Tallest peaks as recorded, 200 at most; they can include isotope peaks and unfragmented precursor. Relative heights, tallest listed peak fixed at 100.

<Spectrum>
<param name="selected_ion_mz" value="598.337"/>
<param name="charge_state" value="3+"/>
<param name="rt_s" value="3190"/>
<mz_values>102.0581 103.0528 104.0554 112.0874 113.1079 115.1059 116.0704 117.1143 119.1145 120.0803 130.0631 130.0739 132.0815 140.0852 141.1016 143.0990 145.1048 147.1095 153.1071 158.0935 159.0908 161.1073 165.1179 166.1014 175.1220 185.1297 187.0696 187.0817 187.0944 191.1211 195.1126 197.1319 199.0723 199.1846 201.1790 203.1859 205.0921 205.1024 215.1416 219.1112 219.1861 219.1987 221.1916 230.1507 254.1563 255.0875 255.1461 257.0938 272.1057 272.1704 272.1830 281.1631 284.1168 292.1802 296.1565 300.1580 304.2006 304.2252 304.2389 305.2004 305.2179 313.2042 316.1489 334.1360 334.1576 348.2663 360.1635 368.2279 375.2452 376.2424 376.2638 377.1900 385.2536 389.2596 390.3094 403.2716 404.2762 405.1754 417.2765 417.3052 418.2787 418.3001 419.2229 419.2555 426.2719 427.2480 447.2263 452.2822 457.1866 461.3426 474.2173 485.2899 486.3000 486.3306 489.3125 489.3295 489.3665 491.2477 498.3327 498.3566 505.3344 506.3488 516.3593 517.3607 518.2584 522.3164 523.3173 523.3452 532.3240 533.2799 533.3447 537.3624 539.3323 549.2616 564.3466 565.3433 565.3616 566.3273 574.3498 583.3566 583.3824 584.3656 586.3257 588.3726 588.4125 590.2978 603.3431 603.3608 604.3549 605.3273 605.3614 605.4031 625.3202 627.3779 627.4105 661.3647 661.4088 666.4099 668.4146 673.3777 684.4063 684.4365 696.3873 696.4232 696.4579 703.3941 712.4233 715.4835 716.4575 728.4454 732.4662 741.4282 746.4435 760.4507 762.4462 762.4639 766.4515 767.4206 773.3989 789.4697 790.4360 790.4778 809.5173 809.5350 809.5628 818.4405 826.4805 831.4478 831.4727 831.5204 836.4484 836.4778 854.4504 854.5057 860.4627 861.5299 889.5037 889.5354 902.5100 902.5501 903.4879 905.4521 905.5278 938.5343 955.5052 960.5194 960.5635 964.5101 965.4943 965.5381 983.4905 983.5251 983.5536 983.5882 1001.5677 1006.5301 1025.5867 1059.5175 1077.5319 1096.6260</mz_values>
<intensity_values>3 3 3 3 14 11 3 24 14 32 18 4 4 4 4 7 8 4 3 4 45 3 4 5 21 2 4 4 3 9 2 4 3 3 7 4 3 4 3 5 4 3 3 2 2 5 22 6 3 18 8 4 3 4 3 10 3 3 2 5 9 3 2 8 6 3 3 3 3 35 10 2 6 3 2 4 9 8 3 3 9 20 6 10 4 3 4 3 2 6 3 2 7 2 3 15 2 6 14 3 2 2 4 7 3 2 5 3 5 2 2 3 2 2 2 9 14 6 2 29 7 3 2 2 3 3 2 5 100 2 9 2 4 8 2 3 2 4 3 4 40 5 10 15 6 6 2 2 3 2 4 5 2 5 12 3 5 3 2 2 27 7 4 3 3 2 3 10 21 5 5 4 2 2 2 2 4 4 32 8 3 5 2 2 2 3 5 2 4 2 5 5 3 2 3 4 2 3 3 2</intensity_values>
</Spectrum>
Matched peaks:
| m/z | ion |
|---|---|
| 104.0554 | immonium M |
| 112.0874 | immonium R-NH3 |
| 113.1079 | reporter |
| 115.1059 | reporter |
| 117.1143 | reporter |
| 119.1145 | reporter |
| 158.0935 | y1-NH3 |
| 175.1220 | y1 |
| 377.1900 | y3 |
| 404.2762 | b1 |
| 474.2173 | y4-NH3 |
| 489.3665 | a2 |
| 491.2477 | y4 |
| 517.3607 | b2 |
| 588.4125 | b3 |
| 590.2978 | y5 |
| 703.3941 | y6 |
| 716.4575 | b4 |
| 905.4521 | y8 |
| 1059.5175 | y10-H2O |
| 1077.5319 | y10 |
Peptide candidates:
* (+304.21)-VLAQATSDLVNAMR [90%]
Modifications: an iTRAQ 8-plex tag on the N-terminus
Monoisotopic mass: 1791.9820 Da
From protein: Talin 2 (TLN2, A0ABI7ZL41)
Position in protein: 831-844
Residues whose order the peaks leave open: A5-T6, S7-D8, A12-M13

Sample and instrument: Sample species: Felis catus. Digestion: trypsin. The instrument used was TripleTOF 5600.